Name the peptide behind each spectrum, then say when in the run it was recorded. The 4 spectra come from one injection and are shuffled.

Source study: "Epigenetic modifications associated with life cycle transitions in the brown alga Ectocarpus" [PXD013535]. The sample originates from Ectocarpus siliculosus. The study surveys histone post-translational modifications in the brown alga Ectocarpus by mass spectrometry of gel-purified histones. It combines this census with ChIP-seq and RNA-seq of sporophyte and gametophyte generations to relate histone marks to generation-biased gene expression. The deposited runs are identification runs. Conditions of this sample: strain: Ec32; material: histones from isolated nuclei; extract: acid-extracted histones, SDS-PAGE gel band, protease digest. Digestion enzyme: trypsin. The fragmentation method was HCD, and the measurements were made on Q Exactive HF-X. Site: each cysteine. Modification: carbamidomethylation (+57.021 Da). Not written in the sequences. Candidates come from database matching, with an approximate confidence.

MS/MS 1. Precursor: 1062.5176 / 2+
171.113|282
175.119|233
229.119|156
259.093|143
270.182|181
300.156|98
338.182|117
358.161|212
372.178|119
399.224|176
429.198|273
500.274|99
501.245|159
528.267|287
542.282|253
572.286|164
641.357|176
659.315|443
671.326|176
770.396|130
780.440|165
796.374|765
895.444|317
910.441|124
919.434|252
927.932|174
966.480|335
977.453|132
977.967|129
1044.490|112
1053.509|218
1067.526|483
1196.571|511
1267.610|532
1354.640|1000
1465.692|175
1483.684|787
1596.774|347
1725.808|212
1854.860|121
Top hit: VAVEELESAETAVHSAYYR (99%)
Identified fragments: 175.119 is y1; 338.182 is y2; 501.245 is y3; 572.286 is y4; 659.315 is y5; 796.374 is y6; 895.444 is y7; 966.480 is y8; 1067.526 is y9; 1196.571 is y10; 1267.610 is y11; 1354.640 is y12; 1483.684 is y13; 1596.774 is y14; 1725.808 is y15; 1854.860 is y16; 927.932 is y16^2; 171.113 is b2; 270.182 is b3; 399.224 is b4; 528.267 is b5; 641.357 is b6; 770.396 is b7; 500.274 is a5; 1053.509 is precursor-H2O^2; 229.119 is internal VE; 259.093 is internal EE; 300.156 is internal AVE; 358.161 is internal VEE; 372.178 is internal EEL; 429.198 is internal AVEE
tR = 63.5 min

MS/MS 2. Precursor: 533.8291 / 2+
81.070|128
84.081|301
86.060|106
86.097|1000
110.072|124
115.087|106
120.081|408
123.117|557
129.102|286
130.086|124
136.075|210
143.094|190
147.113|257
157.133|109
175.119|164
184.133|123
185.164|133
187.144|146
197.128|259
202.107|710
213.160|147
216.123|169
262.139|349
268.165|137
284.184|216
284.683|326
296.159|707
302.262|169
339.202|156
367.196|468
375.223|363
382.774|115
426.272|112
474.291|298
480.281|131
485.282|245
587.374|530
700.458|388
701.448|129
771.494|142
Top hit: (pyro)-QIAALLVLDK (99%)
Identified fragments: 147.113 is y1; 262.139 is y2; 375.223 is y3; 474.291 is y4; 587.374 is y5; 700.458 is y6; 771.494 is y7; 296.159 is b3; 367.196 is b4; 480.281 is b5; 129.102 is y1-H2O; 130.086 is y1-NH3; 197.128 is a2; 268.165 is a3; 339.202 is a4; 185.164 is internal LV-CO; 213.160 is internal LV; 84.081 is imm. K-NH3; 86.097 is imm. L/I
tR = 103.8 min

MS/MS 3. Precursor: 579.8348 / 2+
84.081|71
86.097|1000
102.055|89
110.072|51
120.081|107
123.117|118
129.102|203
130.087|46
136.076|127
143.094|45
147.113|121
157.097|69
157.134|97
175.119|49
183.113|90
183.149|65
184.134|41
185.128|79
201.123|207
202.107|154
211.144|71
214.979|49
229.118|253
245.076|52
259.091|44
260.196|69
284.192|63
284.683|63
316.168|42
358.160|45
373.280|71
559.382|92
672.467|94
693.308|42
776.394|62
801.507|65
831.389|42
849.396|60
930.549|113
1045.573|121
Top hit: LDEELSVLLK (99%)
Identified fragments: 147.113 is y1; 260.196 is y2; 373.280 is y3; 559.382 is y5; 672.467 is y6; 801.507 is y7; 930.549 is y8; 1045.573 is y9; 229.118 is b2; 358.160 is b3; 129.102 is y1-H2O; 130.087 is y1-NH3; 201.123 is a2; 245.076 is internal DE; 259.091 is internal EE; 84.081 is imm. K-NH3; 86.097 is imm. L/I; 102.055 is imm. E
tR = 73.3 min

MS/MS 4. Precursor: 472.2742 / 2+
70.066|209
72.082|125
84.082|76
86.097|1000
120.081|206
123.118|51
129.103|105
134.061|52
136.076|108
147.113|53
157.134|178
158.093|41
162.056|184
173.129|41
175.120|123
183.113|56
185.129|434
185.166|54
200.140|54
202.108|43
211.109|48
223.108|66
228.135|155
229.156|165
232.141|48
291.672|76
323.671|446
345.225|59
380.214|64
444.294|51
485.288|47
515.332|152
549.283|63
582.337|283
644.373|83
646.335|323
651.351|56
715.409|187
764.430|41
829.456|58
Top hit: LALPGM(ox)VAR (85%)
Identified fragments: 175.120 is y1; 345.225 is y3; 549.283 is y5; 646.335 is y6; 323.671 is y6^2; 380.214 is y7^2; 185.129 is b2; 158.093 is y1-NH3; 485.288 is y5-CH4SO; 582.337 is y6-CH4SO; 291.672 is y6-CH4SO^2; 157.134 is a2; 70.066 is imm. P; 72.082 is imm. V; 86.097 is imm. L/I
Probable second peptide in the scan: INAEAVLGR/2 at m/z 471.77, with 228.135 is b2; 232.141 is y2; 444.294 is y4; 515.332 is y5; 644.373 is y6; 715.409 is y7; 829.456 is y8
tR = 46.8 min